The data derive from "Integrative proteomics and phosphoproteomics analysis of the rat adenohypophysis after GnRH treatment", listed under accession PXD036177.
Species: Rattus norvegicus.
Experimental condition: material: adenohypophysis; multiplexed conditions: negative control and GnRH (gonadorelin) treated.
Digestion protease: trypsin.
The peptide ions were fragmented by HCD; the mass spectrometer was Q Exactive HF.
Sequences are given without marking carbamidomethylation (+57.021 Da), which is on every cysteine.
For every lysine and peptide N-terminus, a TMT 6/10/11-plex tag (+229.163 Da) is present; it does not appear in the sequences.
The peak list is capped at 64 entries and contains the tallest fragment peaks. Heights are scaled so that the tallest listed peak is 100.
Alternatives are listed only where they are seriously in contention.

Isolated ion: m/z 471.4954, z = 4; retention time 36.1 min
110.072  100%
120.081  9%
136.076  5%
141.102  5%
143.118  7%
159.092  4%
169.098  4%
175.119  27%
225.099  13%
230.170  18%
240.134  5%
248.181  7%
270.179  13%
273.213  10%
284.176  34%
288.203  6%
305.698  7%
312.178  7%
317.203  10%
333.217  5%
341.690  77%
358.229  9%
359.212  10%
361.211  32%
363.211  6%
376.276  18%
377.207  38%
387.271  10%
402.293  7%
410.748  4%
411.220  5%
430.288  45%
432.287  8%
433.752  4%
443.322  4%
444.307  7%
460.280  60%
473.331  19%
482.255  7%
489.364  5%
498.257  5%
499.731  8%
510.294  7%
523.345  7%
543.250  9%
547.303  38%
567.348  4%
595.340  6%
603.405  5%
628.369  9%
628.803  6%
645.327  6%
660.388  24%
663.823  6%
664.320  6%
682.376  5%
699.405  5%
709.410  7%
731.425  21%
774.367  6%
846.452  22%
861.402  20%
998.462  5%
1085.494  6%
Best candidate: MVPAAVSHSEFWHR (confidence 99%)
Modified residues: only the fixed ones; Formula: C83[13C]4H128N23[15N]O21S; Calculated monoisotopic mass: 1881.9511 Da; Error: +0.7 ppm; Explained intensity: 40%; Bond coverage: 13 of 13; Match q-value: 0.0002; Protein match: BSD domain containing 1 (Bsdc1, A0A8I6AS17); Location: 183-196; Taxon: Rattus norvegicus; Precursor neutral mass: 1881.952 Da; Residues the ladder does not order: none
Peak identities:
| m/z | ion |
|---|---|
| 110.072 | immonium H |
| 120.081 | immonium F |
| 159.092 | immonium W |
| 175.119 | y1 |
| 230.170 | cleaved tag |
| 240.134 | int. PAA |
| 312.178 | y2 |
| 333.217 | a1 |
| 361.211 | b1 |
| 432.287 | a2 |
| 460.280 | b2 |
| 498.257 | y3 |
| 499.731 | y7²⁺ |
| 543.250 | y8²⁺ |
| 628.369 | b4 |
| 645.327 | y4 |
| 663.823 | y11²⁺ |
| 664.320 | y11²⁺ 13C |
| 699.405 | b5 |
| 774.367 | y5 |
| 861.402 | y6 |
| 998.462 | y7 |
| 1085.494 | y8 |